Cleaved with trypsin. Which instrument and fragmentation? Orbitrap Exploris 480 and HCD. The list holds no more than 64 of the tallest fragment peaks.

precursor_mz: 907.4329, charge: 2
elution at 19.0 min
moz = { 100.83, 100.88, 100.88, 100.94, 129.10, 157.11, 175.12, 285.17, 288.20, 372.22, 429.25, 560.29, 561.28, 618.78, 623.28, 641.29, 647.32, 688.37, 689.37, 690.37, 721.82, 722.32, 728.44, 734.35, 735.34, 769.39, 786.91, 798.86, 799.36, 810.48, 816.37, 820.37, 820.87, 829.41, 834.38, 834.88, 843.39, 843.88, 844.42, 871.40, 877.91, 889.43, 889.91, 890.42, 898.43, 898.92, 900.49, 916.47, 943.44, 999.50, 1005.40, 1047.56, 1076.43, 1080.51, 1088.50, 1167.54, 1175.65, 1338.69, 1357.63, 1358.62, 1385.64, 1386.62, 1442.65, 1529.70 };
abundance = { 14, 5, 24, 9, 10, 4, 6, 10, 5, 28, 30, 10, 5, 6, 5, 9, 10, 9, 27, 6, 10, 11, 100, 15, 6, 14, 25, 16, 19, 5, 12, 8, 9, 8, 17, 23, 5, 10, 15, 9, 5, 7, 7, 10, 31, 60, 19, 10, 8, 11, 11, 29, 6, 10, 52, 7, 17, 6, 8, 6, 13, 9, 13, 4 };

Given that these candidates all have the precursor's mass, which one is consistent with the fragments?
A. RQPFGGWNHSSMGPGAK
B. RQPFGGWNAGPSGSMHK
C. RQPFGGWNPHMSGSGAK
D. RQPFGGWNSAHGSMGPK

Answer: A

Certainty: firm, 99%
Identified fragments: [(129.10, "y1-H2O"), (285.17, "b2"), (372.22, "y4"), (429.25, "y5"), (560.29, "y6"), (618.78, "b11-H2O²⁺"), (647.32, "y7"), (721.82, "b13²⁺"), (722.32, "b13²⁺ iso1"), (734.35, "y8"), (798.86, "b15²⁺"), (799.36, "b15²⁺ iso1"), (820.37, "y16-H2O²⁺"), (820.87, "y16-NH3²⁺"), (829.41, "b7"), (834.38, "b16²⁺"), (834.88, "b16²⁺ iso1"), (871.40, "y9"), (898.43, "prec-H2O²⁺"), (898.92, "prec-NH3²⁺"), (1080.51, "b9"), (1167.54, "b10"), (1442.65, "b13"), (1529.70, "y15")]